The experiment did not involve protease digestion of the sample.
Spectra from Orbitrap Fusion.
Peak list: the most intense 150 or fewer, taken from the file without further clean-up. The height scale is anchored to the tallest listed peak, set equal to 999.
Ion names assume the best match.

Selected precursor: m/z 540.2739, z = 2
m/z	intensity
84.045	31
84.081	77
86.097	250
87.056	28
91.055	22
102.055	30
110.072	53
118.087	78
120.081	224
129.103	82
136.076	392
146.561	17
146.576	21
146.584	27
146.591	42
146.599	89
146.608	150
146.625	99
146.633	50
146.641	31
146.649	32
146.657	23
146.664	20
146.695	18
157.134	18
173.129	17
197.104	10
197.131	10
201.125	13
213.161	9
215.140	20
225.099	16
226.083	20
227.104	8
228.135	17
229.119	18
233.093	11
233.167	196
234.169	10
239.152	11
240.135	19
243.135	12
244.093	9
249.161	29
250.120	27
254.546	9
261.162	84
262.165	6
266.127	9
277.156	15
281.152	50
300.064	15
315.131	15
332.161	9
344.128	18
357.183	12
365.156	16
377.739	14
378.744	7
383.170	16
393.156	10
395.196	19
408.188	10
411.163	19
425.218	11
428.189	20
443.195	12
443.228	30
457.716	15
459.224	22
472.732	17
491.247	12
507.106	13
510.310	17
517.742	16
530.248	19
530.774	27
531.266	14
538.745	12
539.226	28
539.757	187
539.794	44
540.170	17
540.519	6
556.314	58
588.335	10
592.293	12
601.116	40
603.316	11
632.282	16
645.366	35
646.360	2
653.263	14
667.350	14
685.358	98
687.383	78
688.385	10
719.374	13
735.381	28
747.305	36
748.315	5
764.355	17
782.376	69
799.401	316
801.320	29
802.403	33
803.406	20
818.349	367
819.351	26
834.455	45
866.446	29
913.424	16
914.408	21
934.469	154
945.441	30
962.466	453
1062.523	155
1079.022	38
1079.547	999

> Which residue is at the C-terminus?
Valine (V).

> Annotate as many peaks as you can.
84.045 imm E-H2O, 84.081 imm K-NH3, 86.097 imm L/I, 87.056 imm N, 102.055 imm E, 118.087 y1+, 136.076 imm Y, 239.152 b2-H2O+, 240.135 b2-NH3+, 281.152 y2+, 315.131 QGE internal, 357.183 LEN internal, 395.196 y3+, 425.218 b4-H2O+, 443.228 b4+, 472.732 b8-H2O++, 531.266 parent-H2O++, 556.314 b5+, 667.350 b6-H2O+, 685.358 b6+, 782.376 b7-NH3+, 799.401 b7+, 934.469 a8+, 945.441 b8-NH3+, 962.466 b8+, 1079.547 parent+

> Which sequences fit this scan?
KQGELENYV, probability 99%

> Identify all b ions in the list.
b4, b5, b6, b7 and b8.

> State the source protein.
BAR/IMD domain-containing adapter protein 2 (BAIAP2, Q9UQB8), residues 171 to 179.

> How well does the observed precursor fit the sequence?
The calculated value is m/z 540.2720, and the resulting error is +3.5 ppm.